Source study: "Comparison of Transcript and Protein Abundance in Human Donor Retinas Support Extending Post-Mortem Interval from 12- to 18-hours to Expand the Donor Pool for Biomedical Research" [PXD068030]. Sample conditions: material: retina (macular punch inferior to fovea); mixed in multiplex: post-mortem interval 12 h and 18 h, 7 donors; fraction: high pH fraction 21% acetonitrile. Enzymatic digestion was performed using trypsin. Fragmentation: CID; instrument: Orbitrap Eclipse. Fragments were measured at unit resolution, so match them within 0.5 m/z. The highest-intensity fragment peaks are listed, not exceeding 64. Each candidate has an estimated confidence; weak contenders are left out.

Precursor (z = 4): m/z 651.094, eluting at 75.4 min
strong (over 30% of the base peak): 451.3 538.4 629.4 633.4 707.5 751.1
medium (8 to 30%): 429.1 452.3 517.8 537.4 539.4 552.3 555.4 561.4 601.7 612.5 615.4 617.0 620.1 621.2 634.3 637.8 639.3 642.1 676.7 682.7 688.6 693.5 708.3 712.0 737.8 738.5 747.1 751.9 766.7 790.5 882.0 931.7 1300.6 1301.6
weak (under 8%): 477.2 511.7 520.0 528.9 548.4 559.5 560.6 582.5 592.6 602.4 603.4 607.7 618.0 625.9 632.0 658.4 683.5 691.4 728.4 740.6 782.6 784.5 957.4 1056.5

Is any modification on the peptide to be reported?
Yes. The peptide carries the following: a TMTpro tag on the N-terminus and a TMTpro tag on K18.

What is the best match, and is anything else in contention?
1. (+304.21)-WEAVDESELEAQAVTTSK(+304.21) - 99%

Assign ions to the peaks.
  451.3 y1
  452.3 y1 isotope
  520.0 y7^2
  538.4 y2
  539.4 y2 isotope
  555.4 y8^2
  561.4 b7^2
  602.4 b2-18
  620.1 y9^2
  639.3 y3
  676.7 y10^2
  682.7 b9^2
  691.4 b3
  737.8 b10-18^2
  740.6 y4
  747.1 b10^2
  782.6 b11^2
  784.5 y12^2
  790.5 b4
  882.0 b13^2
  931.7 b14^2

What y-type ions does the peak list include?
y1, y2, y3, y4, y7, y8, y9, y10 and y12.

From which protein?
U2 snRNP-associated SURP motif-containing protein (U2SURP, O15042), residues 761 to 778.

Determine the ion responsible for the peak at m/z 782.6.
At m/z 782.6 the ion is b11^2, which denotes the first 11 residues (WEAVDESELEA), charge 2+.